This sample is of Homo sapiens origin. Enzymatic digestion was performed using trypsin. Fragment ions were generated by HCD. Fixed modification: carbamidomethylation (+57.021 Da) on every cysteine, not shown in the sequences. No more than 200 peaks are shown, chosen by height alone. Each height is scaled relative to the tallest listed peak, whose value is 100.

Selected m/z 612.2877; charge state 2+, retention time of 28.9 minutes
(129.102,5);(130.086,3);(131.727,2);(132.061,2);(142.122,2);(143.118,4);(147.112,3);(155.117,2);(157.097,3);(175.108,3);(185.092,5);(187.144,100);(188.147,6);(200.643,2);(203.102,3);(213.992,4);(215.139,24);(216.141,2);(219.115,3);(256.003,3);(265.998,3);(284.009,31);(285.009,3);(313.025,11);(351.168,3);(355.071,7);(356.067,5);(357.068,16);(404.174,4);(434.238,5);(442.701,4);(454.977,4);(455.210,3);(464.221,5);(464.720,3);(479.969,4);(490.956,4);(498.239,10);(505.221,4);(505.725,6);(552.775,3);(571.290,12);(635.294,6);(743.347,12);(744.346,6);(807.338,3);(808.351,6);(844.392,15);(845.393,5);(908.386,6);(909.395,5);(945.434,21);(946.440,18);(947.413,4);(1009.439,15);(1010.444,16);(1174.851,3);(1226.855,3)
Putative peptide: TLTTGDHFGM[Oxidation]K - high
Mods: oxidation on M10 | Molecular formula: C52H82N14O18S | Monoisotopic mass: 1222.5652 Da | Precursor error: -3.6 ppm | Intensity explained: 65% | Protein: LIM/homeobox protein Lhx9 (LHX9, Q9NQ69) | Location: 167-177 | Observed mass: 1222.561 Da
Peak annotations:
187.144 → a2
215.139 → b2
945.434 → y9-CH4SO
946.440 → y9-CH4SO 13C
1010.444 → y9 13C
1009.439 → y9
844.392 → y8-CH4SO
743.347 → y7-CH4SO
498.239 → y4
744.346 → y7-CH4SO 13C
635.294 → y5
908.386 → y8
188.147 → a2 13C
185.092 → TT-H2O internal
909.395 → y8 13C
129.102 → y1-H2O
845.393 → y8-CH4SO 13C
434.238 → y4-CH4SO
404.174 → y7^2+
505.221 → y9^2+
807.338 → y7
203.102 → TT internal
130.086 → y1-NH3
351.168 → y3
147.112 → y1
175.108 → TT-CO internal
216.141 → b2 13C